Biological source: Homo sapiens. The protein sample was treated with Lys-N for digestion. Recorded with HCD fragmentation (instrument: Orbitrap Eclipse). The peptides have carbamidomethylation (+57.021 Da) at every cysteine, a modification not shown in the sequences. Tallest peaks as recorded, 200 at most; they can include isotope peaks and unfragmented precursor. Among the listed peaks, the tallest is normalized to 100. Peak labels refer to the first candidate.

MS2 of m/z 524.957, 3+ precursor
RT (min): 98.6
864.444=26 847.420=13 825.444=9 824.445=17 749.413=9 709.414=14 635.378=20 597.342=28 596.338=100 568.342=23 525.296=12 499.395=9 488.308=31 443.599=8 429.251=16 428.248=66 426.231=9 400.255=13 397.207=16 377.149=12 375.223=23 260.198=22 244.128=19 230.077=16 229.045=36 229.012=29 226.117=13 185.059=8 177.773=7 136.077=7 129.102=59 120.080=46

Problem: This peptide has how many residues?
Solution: Residue count: 14.

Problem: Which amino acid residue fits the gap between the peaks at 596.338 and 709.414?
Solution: The gap comes to 113.076. The residue that fits is leucine or isoleucine (L/I), residue mass 113.084.

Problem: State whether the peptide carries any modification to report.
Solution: None to report.

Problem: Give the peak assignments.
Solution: 260.198 is y2; 375.223 is y3; 488.308 is y4; 635.378 is y5; 749.413 is y6; 864.444 is y7; 428.248 is b4; 596.338 is b6; 709.414 is b7; 824.445 is b8; 847.420 is y7-NH3; 400.255 is a4; 568.342 is a6; 230.077 is int(DN); 244.128 is int(DK); 397.207 is int(EGIP); 120.080 is Imm-F; 429.251 is b4 iso1; 597.342 is b6 iso1; 825.444 is b8 iso1

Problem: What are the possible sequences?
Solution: KEGIPALDNFLDKL 99%

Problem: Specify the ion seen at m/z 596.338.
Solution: m/z 596.338 is b6: the first 6 residues (KEGIPA), charge 1+.